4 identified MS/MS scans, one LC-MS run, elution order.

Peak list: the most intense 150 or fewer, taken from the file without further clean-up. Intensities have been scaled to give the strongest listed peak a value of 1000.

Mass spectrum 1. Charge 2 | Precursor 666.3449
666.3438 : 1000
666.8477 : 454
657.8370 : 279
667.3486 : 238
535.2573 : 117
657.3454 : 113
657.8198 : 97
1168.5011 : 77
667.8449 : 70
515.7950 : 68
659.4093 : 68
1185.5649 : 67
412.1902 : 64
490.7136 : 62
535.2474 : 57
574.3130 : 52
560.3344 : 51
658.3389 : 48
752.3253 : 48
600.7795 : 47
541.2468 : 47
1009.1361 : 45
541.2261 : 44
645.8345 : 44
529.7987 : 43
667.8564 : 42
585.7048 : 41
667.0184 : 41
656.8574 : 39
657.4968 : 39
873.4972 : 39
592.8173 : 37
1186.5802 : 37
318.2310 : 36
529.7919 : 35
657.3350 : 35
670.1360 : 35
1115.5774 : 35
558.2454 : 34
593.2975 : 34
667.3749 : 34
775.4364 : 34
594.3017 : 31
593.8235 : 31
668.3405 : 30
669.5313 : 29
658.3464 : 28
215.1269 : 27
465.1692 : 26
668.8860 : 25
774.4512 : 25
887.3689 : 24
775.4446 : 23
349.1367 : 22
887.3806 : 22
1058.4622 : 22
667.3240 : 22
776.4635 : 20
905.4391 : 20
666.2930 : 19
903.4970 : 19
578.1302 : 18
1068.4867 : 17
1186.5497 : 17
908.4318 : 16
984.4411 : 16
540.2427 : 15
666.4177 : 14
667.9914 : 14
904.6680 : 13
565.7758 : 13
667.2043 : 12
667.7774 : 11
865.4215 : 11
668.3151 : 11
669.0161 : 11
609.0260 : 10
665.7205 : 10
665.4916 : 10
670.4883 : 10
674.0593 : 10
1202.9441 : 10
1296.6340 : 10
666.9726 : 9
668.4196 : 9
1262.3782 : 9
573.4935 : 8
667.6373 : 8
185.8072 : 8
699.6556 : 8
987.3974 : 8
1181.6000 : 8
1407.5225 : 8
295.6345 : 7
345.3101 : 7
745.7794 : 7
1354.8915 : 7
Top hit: EGNKEDVDKAVK
Certainty: 90%
Lower-ranked matches: n/a
Precursor mass error: +1.8 ppm
Share of listed intensity explained: 49%
Bond coverage: 5 of 11
Ions assigned:
* 412.1902 = b4-NH3
* 535.2474 = b10-NH3^2+
* 540.2427 = b5-H2O
* 541.2261 = b5-NH3
* 558.2454 = b5
* 560.3344 = y5
* 592.8173 = y11-H2O^2+
* 593.2975 = b11^2+
* 657.3350 = precursor-H2O^2+
* 657.8370 = precursor-NH3^2+
* 658.3389 = precursor-NH3^2+ iso1
* 659.4093 = y6
* 666.3438 = precursor^2+
* 666.8477 = precursor^2+ iso1
* 887.3689 = b8
* 1068.4867 = b10-H2O
* 1185.5649 = b11

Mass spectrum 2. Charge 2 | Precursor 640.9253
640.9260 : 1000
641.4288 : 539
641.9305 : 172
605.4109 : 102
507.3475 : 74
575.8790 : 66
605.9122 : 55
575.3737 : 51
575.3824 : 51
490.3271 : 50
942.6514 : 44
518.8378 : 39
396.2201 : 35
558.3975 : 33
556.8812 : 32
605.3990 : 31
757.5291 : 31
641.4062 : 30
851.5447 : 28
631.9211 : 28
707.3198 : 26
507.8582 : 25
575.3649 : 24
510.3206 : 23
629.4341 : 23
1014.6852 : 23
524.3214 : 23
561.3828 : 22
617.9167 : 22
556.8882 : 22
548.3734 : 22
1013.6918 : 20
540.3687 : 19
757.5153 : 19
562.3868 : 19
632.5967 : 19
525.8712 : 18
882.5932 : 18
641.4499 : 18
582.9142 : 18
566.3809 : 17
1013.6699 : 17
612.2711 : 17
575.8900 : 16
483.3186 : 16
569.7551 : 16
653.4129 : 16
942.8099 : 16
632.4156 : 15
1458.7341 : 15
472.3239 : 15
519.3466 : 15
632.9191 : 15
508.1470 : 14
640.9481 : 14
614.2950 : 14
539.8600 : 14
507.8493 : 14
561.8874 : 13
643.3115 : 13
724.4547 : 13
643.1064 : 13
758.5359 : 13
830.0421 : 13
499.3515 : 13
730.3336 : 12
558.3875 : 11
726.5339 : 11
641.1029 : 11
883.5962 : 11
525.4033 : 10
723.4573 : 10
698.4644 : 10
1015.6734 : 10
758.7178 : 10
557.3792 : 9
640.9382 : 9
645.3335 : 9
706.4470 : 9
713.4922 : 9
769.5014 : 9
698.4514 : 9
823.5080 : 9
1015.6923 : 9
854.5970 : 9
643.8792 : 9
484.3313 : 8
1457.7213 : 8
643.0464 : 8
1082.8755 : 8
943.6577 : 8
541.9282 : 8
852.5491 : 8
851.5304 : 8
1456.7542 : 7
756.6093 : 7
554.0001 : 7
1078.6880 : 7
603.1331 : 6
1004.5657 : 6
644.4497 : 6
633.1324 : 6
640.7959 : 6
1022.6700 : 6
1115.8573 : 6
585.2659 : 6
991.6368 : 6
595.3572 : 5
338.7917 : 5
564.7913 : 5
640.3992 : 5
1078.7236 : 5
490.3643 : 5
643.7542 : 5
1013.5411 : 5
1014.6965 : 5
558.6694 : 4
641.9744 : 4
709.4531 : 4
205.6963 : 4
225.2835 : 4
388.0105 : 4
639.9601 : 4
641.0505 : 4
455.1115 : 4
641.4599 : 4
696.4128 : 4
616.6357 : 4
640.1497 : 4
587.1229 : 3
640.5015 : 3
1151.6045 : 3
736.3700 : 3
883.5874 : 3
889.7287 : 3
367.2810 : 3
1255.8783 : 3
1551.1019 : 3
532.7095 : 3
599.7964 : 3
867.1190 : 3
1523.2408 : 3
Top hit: APVAGKKAKKGIL
Certainty: 99%
Lower-ranked matches: n/a
Precursor mass error: +1.6 ppm
Share of listed intensity explained: 49%
Bond coverage: 12 of 12
Ions assigned:
* 396.2201 = b5
* 490.3271 = b10^2+
* 507.3475 = y10^2+
* 507.8493 = y10^2+ iso1
* 510.3206 = b11-NH3^2+
* 518.8378 = b11^2+
* 524.3214 = b6
* 548.3734 = y11-NH3^2+
* 556.8812 = y11^2+
* 557.3792 = y11^2+ iso1
* 558.3975 = y5
* 566.3809 = b12-H2O^2+
* 575.3737 = b12^2+
* 575.8790 = b12^2+ iso1
* 605.4109 = y12^2+
* 605.9122 = y12^2+ iso1
* 629.4341 = y6
* 631.9211 = precursor-H2O^2+
* 640.9260 = precursor^2+
* 723.4573 = b8
* 757.5291 = y7
* 758.5359 = y7 iso1
* 851.5447 = b9
* 852.5491 = b9 iso1
* 942.6514 = y9
* 943.6577 = y9 iso1
* 1013.6918 = y10
* 1014.6965 = y10 iso1

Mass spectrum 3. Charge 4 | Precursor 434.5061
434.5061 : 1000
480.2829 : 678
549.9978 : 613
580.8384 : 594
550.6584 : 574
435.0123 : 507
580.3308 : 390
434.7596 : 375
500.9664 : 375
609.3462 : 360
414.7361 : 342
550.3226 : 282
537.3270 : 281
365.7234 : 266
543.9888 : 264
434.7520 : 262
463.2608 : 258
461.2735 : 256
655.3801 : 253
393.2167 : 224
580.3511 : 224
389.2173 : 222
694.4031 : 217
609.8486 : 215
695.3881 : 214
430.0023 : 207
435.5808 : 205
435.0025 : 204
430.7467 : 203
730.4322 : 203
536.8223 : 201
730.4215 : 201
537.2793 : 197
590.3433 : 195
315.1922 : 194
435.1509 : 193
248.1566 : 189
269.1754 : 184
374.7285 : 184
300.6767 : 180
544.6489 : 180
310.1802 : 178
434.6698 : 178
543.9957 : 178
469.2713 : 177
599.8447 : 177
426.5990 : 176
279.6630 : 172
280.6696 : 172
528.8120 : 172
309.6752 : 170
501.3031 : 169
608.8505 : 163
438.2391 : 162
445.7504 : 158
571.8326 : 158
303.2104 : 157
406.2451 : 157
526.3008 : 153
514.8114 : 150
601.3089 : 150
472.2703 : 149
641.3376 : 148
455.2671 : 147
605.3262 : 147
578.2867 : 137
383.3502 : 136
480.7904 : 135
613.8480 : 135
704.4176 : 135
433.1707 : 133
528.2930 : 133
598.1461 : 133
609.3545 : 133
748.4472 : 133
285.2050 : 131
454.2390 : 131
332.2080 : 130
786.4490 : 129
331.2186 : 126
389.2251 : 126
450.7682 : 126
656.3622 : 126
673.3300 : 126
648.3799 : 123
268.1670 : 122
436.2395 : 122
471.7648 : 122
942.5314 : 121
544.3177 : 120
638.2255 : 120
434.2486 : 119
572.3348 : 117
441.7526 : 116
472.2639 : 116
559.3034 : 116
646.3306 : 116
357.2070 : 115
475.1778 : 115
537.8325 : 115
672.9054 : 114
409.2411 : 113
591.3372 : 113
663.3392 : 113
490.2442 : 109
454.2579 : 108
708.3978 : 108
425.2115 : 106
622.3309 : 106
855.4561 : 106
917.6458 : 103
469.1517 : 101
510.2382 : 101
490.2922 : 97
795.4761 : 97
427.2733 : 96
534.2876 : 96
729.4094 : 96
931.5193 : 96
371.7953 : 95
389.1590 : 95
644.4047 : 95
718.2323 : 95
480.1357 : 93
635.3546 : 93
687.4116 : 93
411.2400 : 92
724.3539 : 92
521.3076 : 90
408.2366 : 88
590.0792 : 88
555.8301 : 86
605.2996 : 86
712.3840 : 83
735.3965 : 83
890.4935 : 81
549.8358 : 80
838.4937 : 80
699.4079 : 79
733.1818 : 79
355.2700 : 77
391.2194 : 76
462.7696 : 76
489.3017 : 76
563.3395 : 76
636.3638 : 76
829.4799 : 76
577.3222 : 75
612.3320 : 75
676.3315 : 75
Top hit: SFRKGSLNVRTWKR
Certainty: 99%
Lower-ranked matches: n/a
Precursor mass error: +8.7 ppm
Share of listed intensity explained: 28%
Bond coverage: 11 of 13
Ions assigned:
* 279.6630 = b5-H2O^2+
* 285.2050 = y2-H2O
* 303.2104 = y2
* 430.0023 = precursor-H2O^4+
* 434.5061 = precursor^4+
* 434.7596 = precursor^4+ iso1
* 435.0123 = precursor^4+ iso2
* 445.7504 = b8^2+
* 471.7648 = y7-NH3^2+
* 472.2639 = y7-NH3^2+ iso1
* 472.2703 = y3-NH3
* 480.2829 = y7^2+
* 489.3017 = y3
* 500.9664 = y12^3+
* 501.3031 = y12^3+ iso1
* 536.8223 = y8^2+
* 549.9978 = y13^3+
* 559.3034 = b5-NH3
* 571.8326 = y9-NH3^2+
* 572.3348 = y4-H2O
* 580.3308 = y9^2+
* 590.3433 = y4
* 599.8447 = y10-H2O^2+
* 608.8505 = y10^2+
* 609.3545 = y10^2+ iso1
* 646.3306 = b6-NH3
* 672.9054 = y11^2+
* 729.4094 = y5-NH3
* 890.4935 = b8
* 942.5314 = y7-NH3

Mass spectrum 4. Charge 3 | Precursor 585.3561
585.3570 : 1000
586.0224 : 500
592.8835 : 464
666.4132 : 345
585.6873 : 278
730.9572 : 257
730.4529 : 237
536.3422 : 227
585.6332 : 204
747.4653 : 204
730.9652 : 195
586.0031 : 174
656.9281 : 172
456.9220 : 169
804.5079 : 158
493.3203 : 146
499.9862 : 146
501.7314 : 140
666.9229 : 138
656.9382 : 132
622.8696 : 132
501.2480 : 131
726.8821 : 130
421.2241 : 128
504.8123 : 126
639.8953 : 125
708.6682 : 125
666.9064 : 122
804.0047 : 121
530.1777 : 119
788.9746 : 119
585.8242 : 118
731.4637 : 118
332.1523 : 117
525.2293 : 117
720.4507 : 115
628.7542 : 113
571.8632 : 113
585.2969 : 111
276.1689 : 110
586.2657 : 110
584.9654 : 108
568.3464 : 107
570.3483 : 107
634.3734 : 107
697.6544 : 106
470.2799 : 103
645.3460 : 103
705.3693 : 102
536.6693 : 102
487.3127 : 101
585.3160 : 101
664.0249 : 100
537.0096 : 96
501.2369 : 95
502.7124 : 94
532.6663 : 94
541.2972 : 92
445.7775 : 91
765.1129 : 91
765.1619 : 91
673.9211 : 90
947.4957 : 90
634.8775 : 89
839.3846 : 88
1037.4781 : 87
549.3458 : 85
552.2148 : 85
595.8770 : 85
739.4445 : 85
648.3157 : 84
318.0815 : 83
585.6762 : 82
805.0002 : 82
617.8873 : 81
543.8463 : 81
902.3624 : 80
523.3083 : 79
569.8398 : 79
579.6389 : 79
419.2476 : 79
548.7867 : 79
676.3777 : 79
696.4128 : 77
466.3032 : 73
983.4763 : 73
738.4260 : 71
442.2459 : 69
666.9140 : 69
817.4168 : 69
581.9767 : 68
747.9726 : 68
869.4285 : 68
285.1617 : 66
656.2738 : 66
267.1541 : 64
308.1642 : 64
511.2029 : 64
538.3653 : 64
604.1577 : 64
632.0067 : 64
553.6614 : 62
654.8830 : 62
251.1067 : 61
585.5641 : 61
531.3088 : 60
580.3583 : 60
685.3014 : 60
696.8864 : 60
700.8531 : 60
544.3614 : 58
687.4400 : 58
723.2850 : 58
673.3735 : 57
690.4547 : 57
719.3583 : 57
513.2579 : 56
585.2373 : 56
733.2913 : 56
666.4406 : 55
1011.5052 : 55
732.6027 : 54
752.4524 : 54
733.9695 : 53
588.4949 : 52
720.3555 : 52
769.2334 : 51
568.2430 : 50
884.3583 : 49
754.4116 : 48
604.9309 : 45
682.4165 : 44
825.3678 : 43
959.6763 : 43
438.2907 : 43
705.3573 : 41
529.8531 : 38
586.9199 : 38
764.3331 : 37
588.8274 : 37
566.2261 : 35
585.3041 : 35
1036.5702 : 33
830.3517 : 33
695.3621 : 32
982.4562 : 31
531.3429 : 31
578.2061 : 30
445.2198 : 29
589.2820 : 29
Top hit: FFKPTPKRHKILLE
Certainty: 90%
Lower-ranked matches: n/a
Precursor mass error: +3.5 ppm
Share of listed intensity explained: 21%
Bond coverage: 6 of 13
Ions assigned:
* 267.1541 = a2
* 445.7775 = y7-H2O^2+
* 487.3127 = y4
* 585.3570 = precursor^3+
* 617.8873 = y10^2+
* 634.3734 = b10^2+
* 634.8775 = b10^2+ iso1
* 666.4132 = y11^2+
* 666.9140 = y11^2+ iso1
* 682.4165 = b11-NH3^2+
* 730.4529 = y12^2+
* 730.9572 = y12^2+ iso1
* 731.4637 = y12^2+ iso2
* 747.4653 = b12^2+
* 747.9726 = b12^2+ iso1
* 804.0047 = b13^2+
* 804.5079 = b13^2+ iso1

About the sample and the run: Sample species: Mus musculus. The sample: material: liver; extract: endogenous peptide extract. Measurement was carried out with no protease digestion. Analysis was carried out on timsTOF HT.